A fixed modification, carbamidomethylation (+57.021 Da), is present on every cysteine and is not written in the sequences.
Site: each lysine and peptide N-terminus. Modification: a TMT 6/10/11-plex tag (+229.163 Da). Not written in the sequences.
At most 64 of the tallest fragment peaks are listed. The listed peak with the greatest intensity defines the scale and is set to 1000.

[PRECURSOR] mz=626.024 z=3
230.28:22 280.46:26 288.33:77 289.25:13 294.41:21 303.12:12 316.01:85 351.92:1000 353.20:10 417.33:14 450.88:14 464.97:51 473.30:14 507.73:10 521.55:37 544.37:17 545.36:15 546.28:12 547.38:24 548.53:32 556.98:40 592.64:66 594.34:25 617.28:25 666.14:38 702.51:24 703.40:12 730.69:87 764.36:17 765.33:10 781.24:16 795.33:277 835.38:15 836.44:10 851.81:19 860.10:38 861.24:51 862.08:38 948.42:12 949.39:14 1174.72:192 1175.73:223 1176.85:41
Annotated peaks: 288.33 [y2+]; 1174.72 [y10+]; 294.41 [b1++]; 702.51 [b2+]; 351.92 [b2++]; 464.97 [b4++]; 521.55 [b5++]; 556.98 [b6++]; 592.64 [b7++]; 666.14 [b8++]; 730.69 [b9++]; 795.33 [b10++]; 703.40 [b2+ isotope]
First choice: KDPELAAFEELR (0.99)
Modified residues: only the fixed ones
Elemental formula: C79[13C]8H140N18[15N]2O25
Calculated mass: 1875.0508 Da
Observed mass: 1875.050 Da

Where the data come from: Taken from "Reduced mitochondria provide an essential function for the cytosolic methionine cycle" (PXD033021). The sample comes from Paratrimastix pyriformis. The sample: material: cells; tmt channels: differential centrifugation subcellular fractions (LOPIT). Digested with trypsin. Run on Orbitrap Fusion, fragmented with CID. Fragments were measured at unit resolution, so match them within 0.5 m/z.